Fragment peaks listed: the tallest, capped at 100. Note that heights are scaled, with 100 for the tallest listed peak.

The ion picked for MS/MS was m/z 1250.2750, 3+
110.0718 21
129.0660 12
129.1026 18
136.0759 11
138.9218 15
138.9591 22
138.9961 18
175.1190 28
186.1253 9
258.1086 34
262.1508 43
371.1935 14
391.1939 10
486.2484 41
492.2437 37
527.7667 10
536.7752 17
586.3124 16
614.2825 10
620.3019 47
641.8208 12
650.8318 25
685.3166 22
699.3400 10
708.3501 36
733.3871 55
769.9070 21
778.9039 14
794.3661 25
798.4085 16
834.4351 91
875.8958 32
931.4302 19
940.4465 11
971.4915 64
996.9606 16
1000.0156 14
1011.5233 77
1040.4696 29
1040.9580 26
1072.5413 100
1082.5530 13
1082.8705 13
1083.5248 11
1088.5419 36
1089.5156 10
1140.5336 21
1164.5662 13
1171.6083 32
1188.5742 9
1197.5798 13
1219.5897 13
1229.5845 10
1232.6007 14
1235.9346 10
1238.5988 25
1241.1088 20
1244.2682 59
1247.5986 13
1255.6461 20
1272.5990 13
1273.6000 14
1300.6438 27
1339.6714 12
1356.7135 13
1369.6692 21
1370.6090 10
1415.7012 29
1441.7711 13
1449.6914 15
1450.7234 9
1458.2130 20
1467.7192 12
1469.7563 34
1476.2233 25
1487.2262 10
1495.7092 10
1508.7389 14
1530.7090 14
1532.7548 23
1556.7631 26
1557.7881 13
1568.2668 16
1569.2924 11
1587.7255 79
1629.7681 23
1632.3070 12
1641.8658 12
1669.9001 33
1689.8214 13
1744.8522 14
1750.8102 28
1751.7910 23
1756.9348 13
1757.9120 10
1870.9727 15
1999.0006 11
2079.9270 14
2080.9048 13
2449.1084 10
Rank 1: AGELDQALGRPFTLSISNQYGDDEVTHTLQTESR (firm)
Modifications: none
Formula: C159H250N46O59
Calculated mass: 3747.7976 Da
Error: +1.5 ppm
Share of listed intensity explained: 77%
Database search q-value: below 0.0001
Peaks accounted for: 175.1190 [y1] | 262.1508 [y2] | 391.1939 [y3] | 492.2437 [y4] | 620.3019 [y5] | 733.3871 [y6] | 834.4351 [y7] | 971.4915 [y8] | 486.2484 [y8^2+] | 1072.5413 [y9] | 536.7752 [y9^2+] | 1171.6083 [y10] | 586.3124 [y10^2+] | 1300.6438 [y11] | 650.8318 [y11^2+] | 1415.7012 [y12] | 708.3501 [y12^2+] | 1530.7090 [y13] | 1587.7255 [y14] | 794.3661 [y14^2+] | 1750.8102 [y15] | 875.8958 [y15^2+] | 996.9606 [y17^2+] | 2079.9270 [y18] | 1040.4696 [y18^2+] | 1140.5336 [y20^2+] | 1247.5986 [y22^2+] | 1369.6692 [y24^2+] | 1476.2233 [y26^2+] | 1532.7548 [y27^2+] | 1568.2668 [y28^2+] | 1632.3070 [y29^2+] | 1689.8214 [y30^2+] | 129.0660 [b2] | 258.1086 [b3] | 371.1935 [b4] | 614.2825 [b6] | 685.3166 [b7] | 798.4085 [b8] | 1011.5233 [b10] | 1255.6461 [b12] | 1356.7135 [b13] | 1469.7563 [b14] | 778.9039 [b15^2+] | 1669.9001 [b16] | 1756.9348 [b17] | 1870.9727 [b18] | 1999.0006 [b19] | 1000.0156 [b19^2+] | 1458.2130 [b27^2+] | 1508.7389 [b28^2+] | 527.7667 [y9-H2O^2+] | 641.8208 [y11-H2O^2+] | 699.3400 [y12-H2O^2+] | 931.4302 [y16-NH3^2+] | 1188.5742 [y21-NH3^2+] | 1467.7192 [y26-NH3^2+] | 1238.5988 [b12-NH3] | 1339.6714 [b13-NH3] | 769.9070 [b15-H2O^2+] | 1449.6914 [b27-NH3^2+] | 1556.7631 [b29-NH3^2+] | 1244.2682 [prec-H2O^3+] | 110.0718 [imm. H] | 136.0759 [imm. Y]

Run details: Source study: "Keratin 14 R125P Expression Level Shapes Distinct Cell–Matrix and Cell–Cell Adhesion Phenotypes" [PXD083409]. The specimen is from Homo sapiens. Experimental condition: material: integrin adhesion complexes from keratinocytes; time: 72 h culture; extract: DTBP-crosslinked integrin adhesion complex isolation, in-gel trypsin digestion. Peptides were produced with trypsin as the protease. For these measurements the instrument was Q Exactive HF.